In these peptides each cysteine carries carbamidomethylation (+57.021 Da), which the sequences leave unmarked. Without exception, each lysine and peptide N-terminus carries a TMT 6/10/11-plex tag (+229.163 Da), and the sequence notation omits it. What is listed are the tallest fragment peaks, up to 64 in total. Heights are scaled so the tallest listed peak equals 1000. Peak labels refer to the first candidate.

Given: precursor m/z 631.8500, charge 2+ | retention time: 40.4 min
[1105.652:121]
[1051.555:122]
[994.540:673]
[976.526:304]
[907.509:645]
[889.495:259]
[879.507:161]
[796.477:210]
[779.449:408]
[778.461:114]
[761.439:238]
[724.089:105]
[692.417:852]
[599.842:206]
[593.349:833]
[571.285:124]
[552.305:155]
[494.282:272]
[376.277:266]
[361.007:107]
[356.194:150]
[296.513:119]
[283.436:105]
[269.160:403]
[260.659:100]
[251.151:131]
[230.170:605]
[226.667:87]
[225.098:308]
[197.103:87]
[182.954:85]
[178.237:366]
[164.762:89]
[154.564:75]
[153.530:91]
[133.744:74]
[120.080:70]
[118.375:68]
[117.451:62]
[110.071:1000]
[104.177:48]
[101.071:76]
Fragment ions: 101.071 imm(Q); 110.071 imm(H); 197.103 int SH-CO; 225.098 int SH; 230.170 intact tag; 251.151 y2-H2O; 269.160 y2; 356.194 y3; 494.282 b2; 571.285 y5; 593.349 b3; 692.417 b4; 761.439 b5-H2O; 779.449 b5; 889.495 b6-H2O; 907.509 b6; 976.526 b7-H2O; 994.540 b7
Candidate sequences:
1. TYVVSQSHL	99%
Molecular formula: C54[13C]4H92N13[15N]O17
Precursor mass error: -1.2 ppm
Intensity explained: 71%
Bonds covered: 6 of 8
From protein: Acyl-coenzyme A diphosphatase NUDT19 (NUDT19, A0ABI7W7I0)
Position in protein: 360-368
Protein's organism: Felis catus
Observed mass: 1261.685 Da

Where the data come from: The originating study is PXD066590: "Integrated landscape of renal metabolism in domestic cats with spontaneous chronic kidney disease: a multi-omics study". Taxon: Felis catus. Recorded for this sample: material: kidney medulla. For digestion, trypsin was used. Mass spectrometer used: Orbitrap Fusion Lumos.